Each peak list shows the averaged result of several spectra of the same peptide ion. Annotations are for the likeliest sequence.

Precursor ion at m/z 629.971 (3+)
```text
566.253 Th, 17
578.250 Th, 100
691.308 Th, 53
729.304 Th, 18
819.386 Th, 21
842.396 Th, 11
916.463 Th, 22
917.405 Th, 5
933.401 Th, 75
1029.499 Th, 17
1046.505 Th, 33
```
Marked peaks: y5 = 578.250, y8 = 933.401, y6 = 691.308, y9 = 1046.505, y7 = 819.386, b6 = 729.304, y9-17 = 1029.499, b5 = 566.253, b7 = 842.396
Match: STYVDYIINQIDSDNK
ID confidence: highly likely
Elemental formula: C82H126N20O31; Theoretical neutral mass: 1886.8898 Da; Order not fixed by the main ion series: S1-D5, D12-K16

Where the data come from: Sample: Escherichia coli. Fragmentation by HCD.